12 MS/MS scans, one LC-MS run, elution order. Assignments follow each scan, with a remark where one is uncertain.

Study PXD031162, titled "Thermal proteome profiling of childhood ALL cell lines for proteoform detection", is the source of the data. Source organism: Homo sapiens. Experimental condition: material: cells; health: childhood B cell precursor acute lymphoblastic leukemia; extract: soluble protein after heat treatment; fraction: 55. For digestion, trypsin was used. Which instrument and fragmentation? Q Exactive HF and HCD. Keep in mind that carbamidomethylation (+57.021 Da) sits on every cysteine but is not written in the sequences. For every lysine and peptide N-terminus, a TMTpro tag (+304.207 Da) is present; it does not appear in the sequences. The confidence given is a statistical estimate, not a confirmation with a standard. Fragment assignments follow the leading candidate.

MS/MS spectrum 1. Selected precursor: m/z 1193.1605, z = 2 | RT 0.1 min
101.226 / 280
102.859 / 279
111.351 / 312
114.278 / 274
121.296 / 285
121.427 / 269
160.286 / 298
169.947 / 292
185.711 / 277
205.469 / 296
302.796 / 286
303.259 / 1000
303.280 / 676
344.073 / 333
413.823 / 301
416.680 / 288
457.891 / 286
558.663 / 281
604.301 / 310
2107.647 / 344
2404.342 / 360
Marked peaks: no ion series assigned
Match: unassigned
Measured neutral mass: 2384.306 Da

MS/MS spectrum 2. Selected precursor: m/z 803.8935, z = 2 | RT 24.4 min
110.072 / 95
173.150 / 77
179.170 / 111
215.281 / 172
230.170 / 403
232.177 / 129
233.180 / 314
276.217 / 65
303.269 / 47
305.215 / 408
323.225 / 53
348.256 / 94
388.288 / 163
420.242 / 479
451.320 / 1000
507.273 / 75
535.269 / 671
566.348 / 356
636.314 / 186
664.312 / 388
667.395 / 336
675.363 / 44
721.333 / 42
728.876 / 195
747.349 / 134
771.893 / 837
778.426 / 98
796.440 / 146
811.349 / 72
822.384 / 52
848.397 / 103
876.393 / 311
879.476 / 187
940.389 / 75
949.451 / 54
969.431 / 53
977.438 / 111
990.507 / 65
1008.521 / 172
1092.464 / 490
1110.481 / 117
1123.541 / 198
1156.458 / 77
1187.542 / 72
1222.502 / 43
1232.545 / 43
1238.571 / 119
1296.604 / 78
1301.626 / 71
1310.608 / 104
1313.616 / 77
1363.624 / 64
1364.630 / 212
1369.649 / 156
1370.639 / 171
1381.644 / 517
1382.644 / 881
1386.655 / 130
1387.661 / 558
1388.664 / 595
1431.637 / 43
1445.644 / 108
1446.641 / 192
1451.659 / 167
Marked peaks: 451.320 (y1), 566.348 (y2), 667.395 (y3), 796.440 (y4), 1187.542 (y7), 420.242 (b1), 535.269 (b2), 664.312 (b3), 811.349 (b4), 940.389 (b5), 1156.458 (b7), 778.426 (y4-H2O), 879.476 (y5-CH4SO), 1008.521 (y6-CH4SO), 1123.541 (y7-CH4SO), 747.349 (b4-CH4SO), 876.393 (b5-CH4SO), 977.438 (b6-CH4SO), 1092.464 (b7-CH4SO), 507.273 (a2), 636.314 (a3), 771.893 (parent-CH4SO++), 305.215 (intact tag)
Match: DDEM(ox)ETDK (very high, 99%)
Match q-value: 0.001
Source protein: Proteasome activator complex subunit 2 (PSME2, Q9UL46)
Location: 75-82
Measured neutral mass: 1605.772 Da
Order not fixed by the main ion series: none

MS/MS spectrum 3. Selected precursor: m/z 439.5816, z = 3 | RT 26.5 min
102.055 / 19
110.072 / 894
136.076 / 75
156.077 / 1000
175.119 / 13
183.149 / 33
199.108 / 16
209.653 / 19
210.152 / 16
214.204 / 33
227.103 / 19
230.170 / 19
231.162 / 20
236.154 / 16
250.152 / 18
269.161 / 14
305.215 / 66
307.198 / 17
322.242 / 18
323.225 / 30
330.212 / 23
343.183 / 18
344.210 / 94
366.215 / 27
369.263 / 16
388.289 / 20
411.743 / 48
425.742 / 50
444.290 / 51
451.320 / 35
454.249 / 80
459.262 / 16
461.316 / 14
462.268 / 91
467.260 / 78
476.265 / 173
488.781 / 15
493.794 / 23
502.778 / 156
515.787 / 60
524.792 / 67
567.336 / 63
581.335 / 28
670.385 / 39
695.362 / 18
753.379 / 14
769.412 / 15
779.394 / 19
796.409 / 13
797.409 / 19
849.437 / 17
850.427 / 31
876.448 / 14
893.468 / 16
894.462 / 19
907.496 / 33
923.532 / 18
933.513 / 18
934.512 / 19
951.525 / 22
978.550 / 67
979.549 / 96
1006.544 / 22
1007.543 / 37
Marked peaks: no ion series assigned
Match: no reliable match
Measured neutral mass: 1315.723 Da

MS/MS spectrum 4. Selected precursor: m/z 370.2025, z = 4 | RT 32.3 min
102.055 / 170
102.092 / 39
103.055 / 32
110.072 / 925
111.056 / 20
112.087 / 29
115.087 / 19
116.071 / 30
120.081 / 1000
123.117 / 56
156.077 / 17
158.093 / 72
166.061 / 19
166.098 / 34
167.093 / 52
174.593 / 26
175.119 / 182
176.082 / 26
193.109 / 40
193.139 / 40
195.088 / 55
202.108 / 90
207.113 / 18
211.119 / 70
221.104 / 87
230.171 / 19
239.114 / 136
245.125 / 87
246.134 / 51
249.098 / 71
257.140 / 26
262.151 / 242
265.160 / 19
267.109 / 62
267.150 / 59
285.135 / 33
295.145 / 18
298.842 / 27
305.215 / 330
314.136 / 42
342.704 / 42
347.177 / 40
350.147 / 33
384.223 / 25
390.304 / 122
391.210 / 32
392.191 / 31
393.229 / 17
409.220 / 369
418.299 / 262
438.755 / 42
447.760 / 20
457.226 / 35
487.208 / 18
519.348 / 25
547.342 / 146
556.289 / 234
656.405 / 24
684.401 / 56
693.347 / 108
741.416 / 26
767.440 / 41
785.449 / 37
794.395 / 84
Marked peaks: 175.119 (y1), 262.151 (y2), 409.220 (y3), 556.289 (y4), 693.347 (y5), 347.177 (y5++), 794.395 (y6), 418.299 (b1), 547.342 (b2), 684.401 (b3), 342.704 (b3++), 785.449 (b4), 393.229 (b4++), 158.093 (y1-NH3), 245.125 (y2-NH3), 391.210 (y3-H2O), 392.191 (y3-NH3), 457.226 (y7-H2O++), 767.440 (b4-H2O), 384.223 (b4-H2O++), 390.304 (a1), 519.348 (a2), 656.405 (a3), 211.119 (internal HT-CO), 221.104 (internal HT-H2O), 239.114 (internal HT), 249.098 (internal EH-H2O), 257.140 (internal HF-CO), 267.109 (internal EH), 267.150 (internal FF-CO), 285.135 (internal HF), 295.145 (internal FF), 102.055 (immonium E), 110.072 (immonium H), 112.087 (immonium R-NH3), 120.081 (immonium F), 305.215 (intact tag)
Match: LEHTHFFSR (very high, 99%)
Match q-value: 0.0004
Source protein: Ester hydrolase C11orf54 (C11orf54, Q9H0W9)
Location: 264-272
Measured neutral mass: 1476.781 Da
Order not fixed by the main ion series: none

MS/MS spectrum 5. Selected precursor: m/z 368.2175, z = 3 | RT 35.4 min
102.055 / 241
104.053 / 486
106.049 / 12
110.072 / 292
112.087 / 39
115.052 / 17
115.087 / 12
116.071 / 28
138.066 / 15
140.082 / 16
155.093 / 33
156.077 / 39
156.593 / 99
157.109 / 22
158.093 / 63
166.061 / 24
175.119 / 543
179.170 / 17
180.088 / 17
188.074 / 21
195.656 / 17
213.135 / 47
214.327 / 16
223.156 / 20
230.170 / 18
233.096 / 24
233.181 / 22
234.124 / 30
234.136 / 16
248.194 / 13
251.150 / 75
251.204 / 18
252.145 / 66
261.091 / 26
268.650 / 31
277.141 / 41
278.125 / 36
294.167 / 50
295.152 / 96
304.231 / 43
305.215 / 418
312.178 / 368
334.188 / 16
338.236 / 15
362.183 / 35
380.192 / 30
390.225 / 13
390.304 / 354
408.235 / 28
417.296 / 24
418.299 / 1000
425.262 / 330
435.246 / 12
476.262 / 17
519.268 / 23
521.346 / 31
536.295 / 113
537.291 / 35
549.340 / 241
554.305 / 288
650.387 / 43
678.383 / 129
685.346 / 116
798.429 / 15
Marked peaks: no ion series assigned
Match: unassigned
Measured neutral mass: 1101.631 Da

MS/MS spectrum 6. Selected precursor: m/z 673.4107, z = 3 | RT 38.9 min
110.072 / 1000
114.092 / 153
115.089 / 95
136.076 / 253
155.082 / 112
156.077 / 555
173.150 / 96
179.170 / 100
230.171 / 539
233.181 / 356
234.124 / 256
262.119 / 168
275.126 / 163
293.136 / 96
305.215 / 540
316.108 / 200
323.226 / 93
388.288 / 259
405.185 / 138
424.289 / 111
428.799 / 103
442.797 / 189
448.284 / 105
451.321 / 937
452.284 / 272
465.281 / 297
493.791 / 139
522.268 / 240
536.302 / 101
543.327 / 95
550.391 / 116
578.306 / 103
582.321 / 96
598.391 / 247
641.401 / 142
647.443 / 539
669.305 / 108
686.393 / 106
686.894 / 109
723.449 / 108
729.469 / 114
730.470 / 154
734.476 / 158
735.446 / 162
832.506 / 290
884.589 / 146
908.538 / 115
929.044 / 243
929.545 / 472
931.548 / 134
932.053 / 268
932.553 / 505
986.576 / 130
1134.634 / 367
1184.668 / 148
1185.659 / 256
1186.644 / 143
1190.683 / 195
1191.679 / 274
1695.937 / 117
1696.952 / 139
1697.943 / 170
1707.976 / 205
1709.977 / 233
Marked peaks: 451.321 (y1), 550.391 (y2), 647.443 (y3), 734.476 (y4), 908.538 (y6), 1134.634 (y8), 452.284 (b1), 884.589 (b2), 442.797 (b2++), 686.393 (b7++), 424.289 (a1), 305.215 (intact tag), 686.894 (b7++ M+1)
Match: FKPESSSPVK (very high, 99%)
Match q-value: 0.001
Source protein: Membrane-associated guanylate kinase, WW and PDZ domain-containing protein 3 (MAGI3, Q5TCQ9)
Location: 1444-1453
Measured neutral mass: 2017.210 Da
Order not fixed by the main ion series: P3-E4

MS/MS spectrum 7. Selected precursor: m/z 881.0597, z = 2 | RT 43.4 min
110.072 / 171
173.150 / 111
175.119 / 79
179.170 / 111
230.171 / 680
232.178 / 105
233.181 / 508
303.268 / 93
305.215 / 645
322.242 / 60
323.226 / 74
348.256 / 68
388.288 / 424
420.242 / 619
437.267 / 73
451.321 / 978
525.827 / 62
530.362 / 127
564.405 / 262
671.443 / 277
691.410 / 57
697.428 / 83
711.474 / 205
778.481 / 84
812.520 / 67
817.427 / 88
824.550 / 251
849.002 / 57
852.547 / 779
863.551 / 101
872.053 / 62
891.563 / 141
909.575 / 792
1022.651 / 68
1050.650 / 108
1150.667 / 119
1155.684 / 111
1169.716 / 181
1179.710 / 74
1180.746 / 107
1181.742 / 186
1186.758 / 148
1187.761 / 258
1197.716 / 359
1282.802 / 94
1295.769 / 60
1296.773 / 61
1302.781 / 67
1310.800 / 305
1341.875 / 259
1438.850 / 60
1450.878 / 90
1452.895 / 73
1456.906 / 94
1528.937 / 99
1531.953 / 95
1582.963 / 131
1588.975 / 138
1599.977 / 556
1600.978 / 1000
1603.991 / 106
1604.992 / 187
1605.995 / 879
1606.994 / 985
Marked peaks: 451.321 (y1), 564.405 (y2), 711.474 (y3), 812.520 (y4), 909.575 (y5), 1341.875 (y6), 671.443 (y6++), 420.242 (b1), 852.547 (b2), 1050.650 (b4), 525.827 (b4++), 1197.716 (b5), 1310.800 (b6), 891.563 (y5-H2O), 1179.710 (b5-H2O), 824.550 (a2), 1022.651 (a4), 1169.716 (a5), 1282.802 (a6), 872.053 (parent-H2O++), 778.481 (internal KPTF), 305.215 (intact tag)
Match: DKPTFIK (very high, 99%)
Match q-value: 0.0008
Source protein: DNA damage-binding protein 2 (DDB2, Q92466)
Location: 145-151
Measured neutral mass: 1760.105 Da
Order not fixed by the main ion series: none

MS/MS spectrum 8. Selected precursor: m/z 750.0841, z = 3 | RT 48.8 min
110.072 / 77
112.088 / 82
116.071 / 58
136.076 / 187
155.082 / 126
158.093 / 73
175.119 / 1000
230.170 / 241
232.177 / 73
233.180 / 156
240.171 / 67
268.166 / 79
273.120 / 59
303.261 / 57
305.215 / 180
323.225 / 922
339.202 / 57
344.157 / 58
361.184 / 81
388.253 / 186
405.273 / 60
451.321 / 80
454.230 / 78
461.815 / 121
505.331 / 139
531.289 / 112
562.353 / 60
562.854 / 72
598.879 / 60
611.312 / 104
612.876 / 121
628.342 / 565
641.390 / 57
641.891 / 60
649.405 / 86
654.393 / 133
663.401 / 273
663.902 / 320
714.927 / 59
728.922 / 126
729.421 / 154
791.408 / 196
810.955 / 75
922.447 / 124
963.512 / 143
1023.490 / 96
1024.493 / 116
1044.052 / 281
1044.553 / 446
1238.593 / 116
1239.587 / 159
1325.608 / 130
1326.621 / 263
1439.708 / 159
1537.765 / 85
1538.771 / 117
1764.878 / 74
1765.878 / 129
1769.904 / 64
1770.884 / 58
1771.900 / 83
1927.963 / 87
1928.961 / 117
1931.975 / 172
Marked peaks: no ion series assigned
Match: no reliable match
Measured neutral mass: 2247.230 Da

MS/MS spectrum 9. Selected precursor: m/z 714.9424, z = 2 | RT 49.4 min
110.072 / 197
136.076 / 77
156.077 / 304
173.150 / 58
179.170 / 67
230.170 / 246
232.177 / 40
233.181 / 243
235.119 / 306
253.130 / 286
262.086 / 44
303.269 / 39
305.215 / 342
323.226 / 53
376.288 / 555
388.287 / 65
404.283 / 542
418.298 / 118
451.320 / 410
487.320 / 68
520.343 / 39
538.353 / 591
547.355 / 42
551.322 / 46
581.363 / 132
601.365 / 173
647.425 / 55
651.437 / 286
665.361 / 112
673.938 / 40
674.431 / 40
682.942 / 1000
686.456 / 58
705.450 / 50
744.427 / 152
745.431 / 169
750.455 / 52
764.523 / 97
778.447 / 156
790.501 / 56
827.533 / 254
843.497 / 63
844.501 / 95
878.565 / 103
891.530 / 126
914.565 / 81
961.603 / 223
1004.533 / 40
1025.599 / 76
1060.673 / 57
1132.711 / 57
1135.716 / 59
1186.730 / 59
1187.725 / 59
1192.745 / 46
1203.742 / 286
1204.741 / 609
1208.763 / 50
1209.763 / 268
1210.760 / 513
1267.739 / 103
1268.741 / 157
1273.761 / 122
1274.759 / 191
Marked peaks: 451.320 (y1), 538.353 (y2), 651.437 (y3), 764.523 (y4), 878.565 (y5), 1025.599 (y6), 404.283 (b1), 551.322 (b2), 665.361 (b3), 778.447 (b4), 891.530 (b5), 520.343 (y2-H2O), 961.603 (y6-CH4SO), 487.320 (b2-CH4SO), 601.365 (b3-CH4SO), 827.533 (b5-CH4SO), 914.565 (b6-CH4SO), 376.288 (a1), 750.455 (a4), 682.942 (parent-CH4SO++), 305.215 (intact tag)
Match: VM(ox)NLISK (very high, 99%)
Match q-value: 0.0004
Measured neutral mass: 1427.870 Da
Order not fixed by the main ion series: none

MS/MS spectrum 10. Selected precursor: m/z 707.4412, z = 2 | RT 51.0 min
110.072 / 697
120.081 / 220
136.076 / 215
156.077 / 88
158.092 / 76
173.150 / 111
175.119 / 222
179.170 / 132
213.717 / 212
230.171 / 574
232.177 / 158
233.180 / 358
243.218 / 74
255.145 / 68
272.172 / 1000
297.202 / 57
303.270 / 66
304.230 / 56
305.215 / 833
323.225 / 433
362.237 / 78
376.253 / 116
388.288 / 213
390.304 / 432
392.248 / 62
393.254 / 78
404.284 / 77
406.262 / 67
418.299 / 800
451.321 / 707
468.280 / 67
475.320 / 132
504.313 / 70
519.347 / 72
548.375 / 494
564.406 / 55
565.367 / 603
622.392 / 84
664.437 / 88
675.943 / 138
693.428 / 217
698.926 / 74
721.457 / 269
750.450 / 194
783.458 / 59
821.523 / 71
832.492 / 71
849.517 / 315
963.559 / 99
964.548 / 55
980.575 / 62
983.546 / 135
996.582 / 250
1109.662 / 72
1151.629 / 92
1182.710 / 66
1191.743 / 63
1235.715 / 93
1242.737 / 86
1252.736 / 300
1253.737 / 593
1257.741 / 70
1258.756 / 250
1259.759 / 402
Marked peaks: 451.321 (y1), 664.437 (y3), 721.457 (y4), 996.582 (y6), 418.299 (b1), 565.367 (b2), 693.428 (b3), 750.450 (b4), 849.517 (b5), 963.559 (b6), 832.492 (b5-NH3), 390.304 (a1), 821.523 (a5), 698.926 (parent-NH3++), 120.081 (immonium F), 305.215 (intact tag)
Match: LFQGVNK (very high, 99%)
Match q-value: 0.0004
Source protein: GRB10-interacting GYF protein 2 (GIGYF2, Q6Y7W6)
Location: 1124-1130
Measured neutral mass: 1412.868 Da
Order not fixed by the main ion series: none

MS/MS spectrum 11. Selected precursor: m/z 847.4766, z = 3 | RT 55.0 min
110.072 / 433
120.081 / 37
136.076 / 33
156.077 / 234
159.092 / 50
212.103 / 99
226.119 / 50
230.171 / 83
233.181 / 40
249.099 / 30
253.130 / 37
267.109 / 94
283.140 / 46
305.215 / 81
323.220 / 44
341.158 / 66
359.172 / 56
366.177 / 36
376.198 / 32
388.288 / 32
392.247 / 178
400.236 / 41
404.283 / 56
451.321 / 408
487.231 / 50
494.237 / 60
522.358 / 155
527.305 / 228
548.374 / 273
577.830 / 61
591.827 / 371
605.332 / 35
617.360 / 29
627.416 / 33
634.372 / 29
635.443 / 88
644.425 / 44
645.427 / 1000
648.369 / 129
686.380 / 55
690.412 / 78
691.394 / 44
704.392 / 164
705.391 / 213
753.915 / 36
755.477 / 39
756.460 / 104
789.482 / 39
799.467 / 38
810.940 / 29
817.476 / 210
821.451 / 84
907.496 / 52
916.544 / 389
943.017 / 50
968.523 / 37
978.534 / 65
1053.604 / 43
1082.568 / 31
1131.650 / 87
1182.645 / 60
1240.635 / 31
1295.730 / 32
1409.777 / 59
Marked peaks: 451.321 (y1), 548.374 (y2), 645.427 (y3), 323.220 (y3++), 1131.650 (y7), 392.247 (b1), 617.360 (b4), 704.392 (b5), 817.476 (b6), 916.544 (b7), 1053.604 (b8), 527.305 (b8++), 1182.645 (b9), 591.827 (b9++), 1295.730 (b10), 648.369 (b10++), 1409.777 (b11), 705.391 (b11++), 753.915 (b12++), 810.940 (b13++), 627.416 (y3-H2O), 755.477 (y4-H2O), 756.460 (y4-NH3), 686.380 (b5-H2O), 799.467 (b6-H2O), 789.482 (a6), 212.103 (internal NP), 226.119 (internal QP), 249.099 (internal HE-H2O), 267.109 (internal HE), 359.172 (internal PNF), 366.177 (internal VHE), 487.231 (internal PNFQ), 494.237 (internal HELN), 110.072 (immonium H), 120.081 (immonium F), 305.215 (intact tag)
Match: SPAGSIVHELNPNFQPPK (very high, 99%)
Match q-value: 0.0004
Source protein: Asparagine--tRNA ligase, cytoplasmic (NARS1, O43776)
Location: 368-385
Measured neutral mass: 2539.408 Da
Order not fixed by the main ion series: P2-G4, F14-Q15

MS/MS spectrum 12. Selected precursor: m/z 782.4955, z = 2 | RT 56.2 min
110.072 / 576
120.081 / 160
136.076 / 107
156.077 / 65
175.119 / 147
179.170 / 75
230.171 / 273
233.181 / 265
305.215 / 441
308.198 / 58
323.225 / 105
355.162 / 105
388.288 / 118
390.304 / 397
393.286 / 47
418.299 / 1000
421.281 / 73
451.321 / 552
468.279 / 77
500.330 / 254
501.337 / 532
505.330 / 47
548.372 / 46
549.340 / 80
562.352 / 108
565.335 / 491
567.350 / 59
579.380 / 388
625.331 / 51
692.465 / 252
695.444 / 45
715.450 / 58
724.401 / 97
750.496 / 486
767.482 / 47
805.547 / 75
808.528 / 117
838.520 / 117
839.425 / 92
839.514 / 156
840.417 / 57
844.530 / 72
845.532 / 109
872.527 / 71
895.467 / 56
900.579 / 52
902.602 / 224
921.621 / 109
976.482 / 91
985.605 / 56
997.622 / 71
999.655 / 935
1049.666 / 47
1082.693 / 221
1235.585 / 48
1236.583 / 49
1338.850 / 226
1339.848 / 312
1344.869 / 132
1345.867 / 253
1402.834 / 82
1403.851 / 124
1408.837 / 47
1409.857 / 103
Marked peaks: 451.321 (y1), 579.380 (y2), 692.465 (y3), 805.547 (y4), 902.602 (y5), 999.655 (y6), 500.330 (y6++), 418.299 (b1), 565.335 (b2), 872.527 (b5), 985.605 (b6), 562.352 (y2-NH3), 1082.693 (y7-CH4SO), 501.337 (b2-CH4SO), 695.444 (b4-CH4SO), 808.528 (b5-CH4SO), 1049.666 (b7-CH4SO), 390.304 (a1), 844.530 (a5), 750.496 (parent-CH4SO++), 308.198 (internal PPL), 421.281 (internal PPLI), 549.340 (internal PPLIQ), 305.215 (intact tag)
Match: LM(ox)PPLIQK (very high, 99%)
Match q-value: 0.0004
Measured neutral mass: 1562.976 Da
Order not fixed by the main ion series: none